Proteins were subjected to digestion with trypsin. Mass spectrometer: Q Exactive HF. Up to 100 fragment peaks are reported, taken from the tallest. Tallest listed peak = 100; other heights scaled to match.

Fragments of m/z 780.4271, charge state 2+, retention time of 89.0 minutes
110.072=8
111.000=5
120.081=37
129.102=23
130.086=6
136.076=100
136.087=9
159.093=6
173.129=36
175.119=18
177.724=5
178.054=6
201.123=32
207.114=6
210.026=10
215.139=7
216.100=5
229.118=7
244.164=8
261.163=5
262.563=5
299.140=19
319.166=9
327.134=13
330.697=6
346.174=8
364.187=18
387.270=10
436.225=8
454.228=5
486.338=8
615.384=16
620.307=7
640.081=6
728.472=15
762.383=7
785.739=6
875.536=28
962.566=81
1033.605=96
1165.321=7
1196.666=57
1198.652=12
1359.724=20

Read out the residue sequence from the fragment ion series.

The precursor ion at m/z 780.4271 carries charge 2+, so its neutral mass is 1558.840 Da.

Here is the y series, read from the C-terminus and starting from water plus a proton (19.018):
y1 175.119: +156.101 = R
y3 387.270: +212.151 = a gap (could be L/I + V, in either order)
y4 486.338: +99.068 = V
y5 615.384: +129.046 = E
y6 728.472: +113.088 = L/I
y7 875.536: +147.064 = F
y8 962.566: +87.030 = S
y9 1033.605: +71.039 = A
y10 1196.666: +163.061 = Y
y11 1359.724: +163.058 = Y
End of the y ladder to MH+: 200.12 = a gap (could be L/I + S, or T + V, in either order)

With a proton (1.007) as the starting point, the b ladder from the N-terminus reads:
b2 201.123: +200.116 = a gap (could be L/I + S, or T + V, in either order)
b3 364.187: +163.064 = Y

The steps fix <gap 200.116>YYASFLEV<gap 212.151>R, where a mass stands for residues that they leave open. Mass does not tell L from I, so L stands for either.

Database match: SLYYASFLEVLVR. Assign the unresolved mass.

200.116 Da is SL, whose residues add up to 200.116.
212.151 Da is LV, whose residues add up to 212.152.
The whole peptide comes to 1558.840 Da, against 1558.840 measured.

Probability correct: 99%
Peak identities: imm(Y) = 136.076, y9 = 1033.605, y8 = 962.566, y10 = 1196.666, imm(F) = 120.081, a2 = 173.129, b2 = 201.123, y7 = 875.536, y11 = 1359.724, YY-CO internal = 299.140, b3 = 364.187, y1 = 175.119, y5 = 615.384, y6 = 728.472, YY internal = 327.134, y3 = 387.270, b3-H2O = 346.174, y4 = 486.338, EV internal = 229.118